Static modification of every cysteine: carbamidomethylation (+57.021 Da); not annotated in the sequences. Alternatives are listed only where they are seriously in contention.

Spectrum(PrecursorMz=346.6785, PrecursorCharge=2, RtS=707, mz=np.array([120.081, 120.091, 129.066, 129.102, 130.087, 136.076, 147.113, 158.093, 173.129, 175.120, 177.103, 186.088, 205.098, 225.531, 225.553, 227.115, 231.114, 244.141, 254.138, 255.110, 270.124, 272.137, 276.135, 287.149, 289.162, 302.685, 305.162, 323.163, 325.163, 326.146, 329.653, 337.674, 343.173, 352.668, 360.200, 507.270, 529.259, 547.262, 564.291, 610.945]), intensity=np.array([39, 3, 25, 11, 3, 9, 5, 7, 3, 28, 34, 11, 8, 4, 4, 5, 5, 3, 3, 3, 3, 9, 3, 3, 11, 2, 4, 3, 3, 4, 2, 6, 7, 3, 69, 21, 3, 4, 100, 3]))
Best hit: GAGFANR (firm, 99%)
Calculated mass: 691.3402 Da; Cleavages seen: 5 of 6; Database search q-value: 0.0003; Protein: Fibrillin-2 (FBN2, P35556); Protein positions: 1055-1061; Precursor neutral mass: 691.342 Da
What each peak is:
175.120	y1 +R
289.162	y2 +N
360.200	y3 +A
507.270	y4 +F
254.138	y4^2+
564.291	y5 +G
129.066	b2 +GA
186.088	b3 +G
272.137	y2-17
343.173	y3-17
547.262	y5-17
158.093	a3
337.674	p-18^2+
177.103	int(GF-28)
205.098	int(GF)
276.135	int(AGF)
120.081	Imm-F

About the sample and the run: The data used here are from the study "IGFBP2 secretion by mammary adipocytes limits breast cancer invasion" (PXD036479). Organism of origin: Homo sapiens. Sample details: material: conditioned medium; extract: GFP-trap immunoprecipitation after DTBP cross-linking. Peptides were generated by digestion with trypsin. Spectra from Q Exactive HF, fragmentation method HCD.